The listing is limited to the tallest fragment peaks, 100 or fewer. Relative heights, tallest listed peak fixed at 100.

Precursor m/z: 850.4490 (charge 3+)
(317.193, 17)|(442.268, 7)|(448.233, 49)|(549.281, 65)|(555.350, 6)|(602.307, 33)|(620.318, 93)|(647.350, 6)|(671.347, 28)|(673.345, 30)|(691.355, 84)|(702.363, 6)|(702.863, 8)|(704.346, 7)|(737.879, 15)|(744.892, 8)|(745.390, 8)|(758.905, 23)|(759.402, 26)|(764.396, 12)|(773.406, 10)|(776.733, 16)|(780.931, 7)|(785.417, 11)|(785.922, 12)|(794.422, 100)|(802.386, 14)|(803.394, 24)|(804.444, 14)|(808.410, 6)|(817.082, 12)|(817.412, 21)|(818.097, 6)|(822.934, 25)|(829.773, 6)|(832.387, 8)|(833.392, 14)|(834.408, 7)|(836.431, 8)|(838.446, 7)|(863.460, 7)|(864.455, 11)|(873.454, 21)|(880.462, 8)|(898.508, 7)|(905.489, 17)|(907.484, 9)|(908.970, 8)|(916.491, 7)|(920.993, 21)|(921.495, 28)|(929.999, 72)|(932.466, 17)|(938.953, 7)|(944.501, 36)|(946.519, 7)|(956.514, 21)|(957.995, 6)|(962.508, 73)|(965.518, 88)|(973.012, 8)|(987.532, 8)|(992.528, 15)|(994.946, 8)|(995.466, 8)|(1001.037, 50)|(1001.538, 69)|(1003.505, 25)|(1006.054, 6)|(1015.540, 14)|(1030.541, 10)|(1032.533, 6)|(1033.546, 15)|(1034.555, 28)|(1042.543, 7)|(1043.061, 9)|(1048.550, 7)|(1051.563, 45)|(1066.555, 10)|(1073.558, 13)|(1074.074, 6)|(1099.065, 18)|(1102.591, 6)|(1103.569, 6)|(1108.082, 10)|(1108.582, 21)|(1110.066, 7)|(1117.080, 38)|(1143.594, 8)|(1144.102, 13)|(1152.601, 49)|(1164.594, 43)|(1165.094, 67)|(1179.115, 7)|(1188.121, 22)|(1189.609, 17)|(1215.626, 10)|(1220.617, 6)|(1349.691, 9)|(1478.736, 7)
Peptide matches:
1. SVKNDYDLIVAGAGLAGTLAATMAAR | 99%
Mods: none
Monoisotopic mass: 2548.3319 Da
Explained intensity: 66%
Bond coverage: 12 of 25
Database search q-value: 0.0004
Measured neutral mass: 2548.325 Da
Assigned peaks:
  317.19 y3
  448.23 y4
  549.28 y5
  602.31 y6-H2O
  620.32 y6
  673.35 y7-H2O
  691.36 y7
  702.36 b14²⁺
  702.86 b14²⁺ 13C
  758.91 b15²⁺
  759.40 b15²⁺ 13C
  785.42 b16-H2O²⁺
  785.92 b16-H2O²⁺ 13C
  794.42 b16²⁺
  804.44 y8
  822.93 b17²⁺
  864.46 b18-H2O²⁺
  873.45 b18²⁺
  905.49 y9
  920.99 b19-H2O²⁺
  921.50 b19-NH3²⁺
  930.00 b19²⁺
  944.50 y10-H2O
  956.51 b20-H2O²⁺
  962.51 y10
  965.52 b20²⁺
  992.53 b21-NH3²⁺
  1001.04 b21²⁺
  1001.54 b21²⁺ 13C
  1015.54 y11-H2O
  1033.55 y11
  1051.56 b22²⁺
  1108.08 b23-H2O²⁺
  1108.58 b23-H2O²⁺ 13C
  1117.08 b23²⁺
  1143.59 b24-H2O²⁺
  1144.10 b24-H2O²⁺ 13C
  1152.60 b24²⁺
  1179.12 b25-H2O²⁺
  1188.12 b25²⁺

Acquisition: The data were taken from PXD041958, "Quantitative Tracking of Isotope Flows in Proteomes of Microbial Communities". The study develops a proteomic stable isotope probing method that identifies and quantifies 15N incorporation into thousands of proteins from microbial community samples. It was validated with acid mine drainage biofilm standards of known 15N enrichment and then used to follow 15N flow from established into regrowing biofilms over time. These runs are repeat injections of one dynamic SIP sample at the first time point. Chemoautotrophic acid mine drainage biofilms grown in laboratory bioreactors with (15NH4)2SO4 as nitrogen source; whole-cell protein extract digested and analysed by LC-MS/MS on an LTQ Orbitrap Velos with Orbitrap MS2. Sample details: organism: acid mine drainage microbial community; material: biofilm; time: time point 0; setting: laboratory bioreactor, 40 °C, aerobic. Digestion enzyme: trypsin. The mass spectrometer used was LTQ Orbitrap Velos, with CID as the fragmentation method.